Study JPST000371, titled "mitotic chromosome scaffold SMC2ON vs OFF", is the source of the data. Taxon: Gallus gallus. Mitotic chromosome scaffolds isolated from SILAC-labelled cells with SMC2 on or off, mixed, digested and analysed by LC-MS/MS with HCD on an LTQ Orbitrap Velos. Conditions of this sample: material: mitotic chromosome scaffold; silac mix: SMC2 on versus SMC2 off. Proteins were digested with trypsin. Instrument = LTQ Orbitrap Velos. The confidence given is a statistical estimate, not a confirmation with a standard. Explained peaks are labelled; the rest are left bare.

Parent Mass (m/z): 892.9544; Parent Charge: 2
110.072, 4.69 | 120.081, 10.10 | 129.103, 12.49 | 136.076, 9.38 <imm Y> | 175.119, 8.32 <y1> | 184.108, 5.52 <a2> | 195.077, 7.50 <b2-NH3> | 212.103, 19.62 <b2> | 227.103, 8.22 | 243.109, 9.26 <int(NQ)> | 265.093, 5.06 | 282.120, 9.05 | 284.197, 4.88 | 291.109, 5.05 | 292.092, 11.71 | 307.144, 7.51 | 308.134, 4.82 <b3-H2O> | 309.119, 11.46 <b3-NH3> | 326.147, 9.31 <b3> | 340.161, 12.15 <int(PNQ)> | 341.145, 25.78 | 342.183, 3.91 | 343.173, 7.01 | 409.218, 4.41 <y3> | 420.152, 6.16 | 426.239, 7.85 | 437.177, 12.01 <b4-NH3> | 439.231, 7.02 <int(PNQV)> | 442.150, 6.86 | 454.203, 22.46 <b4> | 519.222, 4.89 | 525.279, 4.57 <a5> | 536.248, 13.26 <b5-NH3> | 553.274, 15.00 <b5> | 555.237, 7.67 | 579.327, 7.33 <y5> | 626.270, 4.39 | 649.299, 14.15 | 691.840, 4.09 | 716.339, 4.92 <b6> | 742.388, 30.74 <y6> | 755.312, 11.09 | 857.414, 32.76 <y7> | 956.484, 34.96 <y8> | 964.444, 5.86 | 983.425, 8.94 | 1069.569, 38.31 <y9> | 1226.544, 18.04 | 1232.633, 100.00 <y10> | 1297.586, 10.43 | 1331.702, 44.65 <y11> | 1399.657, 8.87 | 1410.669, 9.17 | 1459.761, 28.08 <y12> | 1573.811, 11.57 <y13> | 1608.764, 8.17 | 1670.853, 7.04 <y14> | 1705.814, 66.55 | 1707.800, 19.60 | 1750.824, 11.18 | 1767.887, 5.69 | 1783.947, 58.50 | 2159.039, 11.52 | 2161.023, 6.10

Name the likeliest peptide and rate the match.
NPNQVYLVDYGLAYR
Confidence in the match: high